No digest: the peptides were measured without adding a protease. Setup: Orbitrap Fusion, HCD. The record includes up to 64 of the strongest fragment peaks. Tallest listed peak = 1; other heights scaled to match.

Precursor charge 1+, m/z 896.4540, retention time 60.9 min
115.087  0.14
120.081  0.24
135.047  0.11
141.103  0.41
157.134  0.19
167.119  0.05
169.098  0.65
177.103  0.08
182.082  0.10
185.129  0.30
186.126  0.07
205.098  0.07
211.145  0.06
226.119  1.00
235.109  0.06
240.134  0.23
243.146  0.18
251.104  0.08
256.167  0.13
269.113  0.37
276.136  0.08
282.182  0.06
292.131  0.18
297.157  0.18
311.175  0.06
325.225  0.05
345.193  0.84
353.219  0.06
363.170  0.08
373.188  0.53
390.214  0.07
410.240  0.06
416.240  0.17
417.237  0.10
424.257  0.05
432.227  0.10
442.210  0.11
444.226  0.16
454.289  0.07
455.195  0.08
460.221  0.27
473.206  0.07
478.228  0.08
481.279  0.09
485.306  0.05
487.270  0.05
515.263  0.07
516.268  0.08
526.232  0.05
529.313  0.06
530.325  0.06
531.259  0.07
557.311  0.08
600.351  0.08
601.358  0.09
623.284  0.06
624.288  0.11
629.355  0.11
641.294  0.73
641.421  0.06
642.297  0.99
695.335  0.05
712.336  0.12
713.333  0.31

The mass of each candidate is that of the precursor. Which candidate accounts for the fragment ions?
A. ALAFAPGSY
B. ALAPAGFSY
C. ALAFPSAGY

ALAPAGFSY, candidate B. b and y ions with a match: 6 for A, 10 for B and 5 for C.

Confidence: 0.99
Ion assignments: 120.08 immonium F | 157.13 a(2) | 182.08 y(1) | 185.13 b(2) | 226.12 internal PAG | 240.13 internal APA | 251.10 y(2)-H2O | 256.17 b(3) | 269.11 y(2) | 276.14 internal AGF | 282.18 internal LAP | 292.13 internal GFS | 297.16 internal APAG | 325.23 a(4) | 353.22 b(4) | 363.17 internal AGFS | 373.19 internal PAGF | 424.26 b(5) | 455.20 y(4)-H2O | 460.22 internal PAGFS | 473.21 y(4) | 481.28 b(6) | 526.23 y(5)-H2O | 623.28 y(6)-H2O | 641.29 y(6) | 712.34 y(7)